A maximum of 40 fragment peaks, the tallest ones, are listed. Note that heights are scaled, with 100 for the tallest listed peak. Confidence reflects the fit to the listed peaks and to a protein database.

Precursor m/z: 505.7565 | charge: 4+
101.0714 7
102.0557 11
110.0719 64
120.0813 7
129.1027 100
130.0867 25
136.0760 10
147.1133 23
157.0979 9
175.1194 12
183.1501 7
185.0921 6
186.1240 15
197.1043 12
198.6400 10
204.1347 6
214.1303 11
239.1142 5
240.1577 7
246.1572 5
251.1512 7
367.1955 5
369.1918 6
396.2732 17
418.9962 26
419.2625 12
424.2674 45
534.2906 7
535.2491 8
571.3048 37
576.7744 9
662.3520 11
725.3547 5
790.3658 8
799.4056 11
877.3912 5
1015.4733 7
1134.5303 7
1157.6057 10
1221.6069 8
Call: GRPIM[+15.9949]PSLHTDHGADSGKK (almost certain, 99%)
Precursor error: +0.6 ppm
Explained intensity: 79%
Bonds covered: 10 of 18
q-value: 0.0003
Measured neutral mass: 2018.997 Da
Ion assignments:
101.0714 7 ?
102.0557 11 ?
110.0719 64 immonium H
120.0813 7 ?
129.1027 100 y1-H2O
130.0867 25 y1-NH3
136.0760 10 ?
147.1133 23 y1
157.0979 9 internal PS-CO
175.1194 12 ?
183.1501 7 ?
185.0921 6 internal PS
186.1240 15 internal GK
197.1043 12 b2-NH3
198.6400 10 ?
204.1347 6 ?
214.1303 11 b2
239.1142 5 internal HT
240.1577 7 ?
246.1572 5 ?
251.1512 7 internal LH
367.1955 5 ?
369.1918 6 b7-H2O++
396.2732 17 a4
418.9962 26 ?
419.2625 12 y4
424.2674 45 b4
534.2906 7 y5
535.2491 8 ?
571.3048 37 b5
576.7744 9 y11++
662.3520 11 y7
725.3547 5 y14++
790.3658 8 y15-NH3++
799.4056 11 y8
877.3912 5 ?
1015.4733 7 y10
1134.5303 7 y11-H2O
1157.6057 10 b11-CH4SO
1221.6069 8 b11

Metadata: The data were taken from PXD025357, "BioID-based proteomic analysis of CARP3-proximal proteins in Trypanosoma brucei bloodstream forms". organism=Trypanosoma brucei. Conditions of this sample: material: cells; time: bloodstream form. The protease here was trypsin. Instrument = Q Exactive. Fragments with a clear isotope pattern were recalculated as singly charged ions.